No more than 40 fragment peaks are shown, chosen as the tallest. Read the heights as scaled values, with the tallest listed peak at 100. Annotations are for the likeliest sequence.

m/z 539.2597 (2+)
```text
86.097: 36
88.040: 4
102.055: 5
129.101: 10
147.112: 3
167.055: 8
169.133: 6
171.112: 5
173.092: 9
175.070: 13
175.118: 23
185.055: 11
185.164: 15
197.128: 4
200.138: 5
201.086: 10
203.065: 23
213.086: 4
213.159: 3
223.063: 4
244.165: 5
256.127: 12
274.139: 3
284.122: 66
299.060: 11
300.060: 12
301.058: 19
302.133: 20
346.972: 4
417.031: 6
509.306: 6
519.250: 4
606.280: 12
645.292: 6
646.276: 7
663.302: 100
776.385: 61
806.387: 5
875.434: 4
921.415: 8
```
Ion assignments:
86.097,imm L/I
88.040,a1+
102.055,imm E
171.112,internal IG
175.070,a2+
175.118,y1+
185.055,b2-H2O+
185.164,internal VI-CO
203.065,b2+
213.159,internal VI
274.139,a3+
284.122,b3-H2O+
302.133,b3+
519.250,y4+
606.280,y5+
645.292,y6-H2O+
646.276,y6-NH3+
663.302,y6+
776.385,y7+
ID: DSVIGSNTER
Posterior probability: 0.99
Modified residues: none
Monoisotopic mass: 1076.5098 Da
Share of listed intensity explained: 73%
Source protein: Putative Universal stress protein UspA (Modular protein) (NITMOv2_0498, A0A0K2G7V8)
Precursor neutral mass: 1076.505 Da

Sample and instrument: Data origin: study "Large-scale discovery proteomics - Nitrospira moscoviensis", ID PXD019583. The sample under study is from Nitrospira moscoviensis. The sample: run type: fraction series; strain: M-1; genome: NZ_CP011801.1; material: cells; medium: NOB mineral salts medium with nitrite; setting: membrane bioreactor, steady state; extract: soluble protein fraction, high pH reversed-phase fractionated; fraction: high pH fraction 1. Cleaved with trypsin. Acquisition was done on Q Exactive.